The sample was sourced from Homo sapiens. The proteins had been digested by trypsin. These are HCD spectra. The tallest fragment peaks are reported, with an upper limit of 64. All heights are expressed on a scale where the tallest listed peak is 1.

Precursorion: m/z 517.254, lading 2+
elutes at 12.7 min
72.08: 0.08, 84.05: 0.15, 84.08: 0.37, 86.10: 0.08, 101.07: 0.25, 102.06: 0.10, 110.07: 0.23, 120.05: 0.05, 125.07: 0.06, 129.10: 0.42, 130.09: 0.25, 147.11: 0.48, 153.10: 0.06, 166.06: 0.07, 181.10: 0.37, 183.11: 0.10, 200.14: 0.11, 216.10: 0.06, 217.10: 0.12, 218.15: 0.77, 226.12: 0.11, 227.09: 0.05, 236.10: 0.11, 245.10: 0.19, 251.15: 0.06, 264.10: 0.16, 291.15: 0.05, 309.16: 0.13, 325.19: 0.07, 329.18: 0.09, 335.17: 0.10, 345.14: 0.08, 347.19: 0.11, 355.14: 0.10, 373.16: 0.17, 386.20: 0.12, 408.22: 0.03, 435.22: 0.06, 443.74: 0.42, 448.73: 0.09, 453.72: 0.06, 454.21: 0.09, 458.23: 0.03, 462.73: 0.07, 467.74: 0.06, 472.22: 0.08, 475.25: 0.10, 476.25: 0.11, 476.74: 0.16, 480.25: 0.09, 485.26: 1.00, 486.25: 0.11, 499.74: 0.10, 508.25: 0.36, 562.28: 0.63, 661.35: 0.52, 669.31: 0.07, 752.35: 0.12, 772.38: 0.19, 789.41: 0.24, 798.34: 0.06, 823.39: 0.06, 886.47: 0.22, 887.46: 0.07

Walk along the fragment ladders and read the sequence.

With a charge of 2+, the precursor at m/z 517.254 amounts to 1032.493 Da as a neutral molecule.

Reading the y ions from the C-terminus, with water plus a proton (19.018) as the start:
y1 147.11: +128.09 = K
y2 218.15: +71.04 = A
y3 347.19: +129.04 = E
y4 475.25: +128.06 = Q
y5 562.28: +87.03 = S
y6 661.35: +99.07 = V
y7 789.41: +128.06 = Q
y8 886.47: +97.06 = P
Between the last y ion and the whole peptide (MH+): 147.03 = M(+15.99)

b ladder (N-terminus first), start = proton (1.007):
b2 245.10: +244.09 = possibly M(+15.99) + P (order not shown)
b3 373.16: +128.06 = Q
b4 472.22: +99.06 = V

The matching sequence is M[Oxidation]PQVSQEAK, which has a calculated mass of 1032.491 Da.

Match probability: 0.99
Identified fragments: 72.08 (imm V), 84.05 (imm E-H2O), 84.08 (imm K-NH3), 101.07 (imm Q), 102.06 (imm E), 120.05 (a1), 129.10 (y1-H2O), 130.09 (y1-NH3), 147.11 (y1), 181.10 (b2-CH4SO), 200.14 (y2-H2O), 216.10 (internal-SQ), 217.10 (a2), 218.15 (y2), 226.12 (internal-PQ), 227.09 (b2-H2O), 245.10 (b2), 309.16 (b3-CH4SO), 325.19 (internal-PQV), 329.18 (y3-H2O), 345.14 (internal-SQE), 347.19 (y3), 355.14 (b3-H2O), 373.16 (b3), 386.20 (y7-H2O^2), 408.22 (b4-CH4SO), 435.22 (y8-NH3^2), 443.74 (y8^2), 454.21 (b4-H2O), 458.23 (y4-NH3), 472.22 (b4), 475.25 (y4), 485.26 (precursor-CH4SO^2), 508.25 (precursor-H2O^2), 562.28 (y5), 661.35 (y6), 669.31 (b6-H2O), 772.38 (y7-NH3), 789.41 (y7), 823.39 (b8-CH4SO), 886.47 (y8)